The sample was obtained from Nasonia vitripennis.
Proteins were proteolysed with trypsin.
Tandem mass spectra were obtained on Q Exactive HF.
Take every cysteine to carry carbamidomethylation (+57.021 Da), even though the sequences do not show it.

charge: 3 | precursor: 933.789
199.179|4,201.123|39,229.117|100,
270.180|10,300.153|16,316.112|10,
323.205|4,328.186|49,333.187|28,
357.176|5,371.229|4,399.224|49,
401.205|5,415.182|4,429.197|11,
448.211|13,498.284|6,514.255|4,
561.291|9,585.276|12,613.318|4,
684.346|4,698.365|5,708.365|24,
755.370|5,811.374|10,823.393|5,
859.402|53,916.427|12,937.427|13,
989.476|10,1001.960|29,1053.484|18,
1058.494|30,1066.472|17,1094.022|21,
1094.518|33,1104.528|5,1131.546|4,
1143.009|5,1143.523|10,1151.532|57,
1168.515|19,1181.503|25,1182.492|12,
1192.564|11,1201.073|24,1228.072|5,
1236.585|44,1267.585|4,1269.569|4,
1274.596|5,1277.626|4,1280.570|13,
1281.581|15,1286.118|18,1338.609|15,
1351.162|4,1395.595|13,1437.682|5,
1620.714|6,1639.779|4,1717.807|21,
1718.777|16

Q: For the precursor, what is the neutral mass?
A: Multiplying (m/z − 1.00728) by 3 gives a neutral mass of 2798.345 Da.

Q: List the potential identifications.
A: VEVAVDALGNNPPKDVDENDFIDASR, very high

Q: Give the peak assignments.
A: 201.123 a(2); 229.117 b(2); 270.180 int. VAV; 300.153 int. EVA; 323.205 int. PPK; 328.186 b(3); 333.187 y(3); 357.176 int. AVDA; 371.229 a(4); 399.224 b(4); 448.211 y(4); 498.284 b(5); 561.291 y(5); 613.318 b(6); 684.346 b(7); 708.365 y(6); 823.393 y(7); 859.402 y(15)++; 916.427 y(16)++; 937.427 y(8); 1001.960 y(18)++; 1058.494 y(19)++; 1066.472 y(9); 1094.022 y(20)++; 1094.518 y(20)++ isotope; 1143.009 y(21)-NH3++; 1151.532 y(21)++; 1181.503 y(10); 1192.564 y(22)-NH3++; 1201.073 y(22)++; 1228.072 y(23)-NH3++; 1236.585 y(23)++; 1277.626 y(24)-NH3++; 1280.570 y(11); 1281.581 y(11) isotope; 1286.118 y(24)++; 1395.595 y(12); 1717.807 y(15)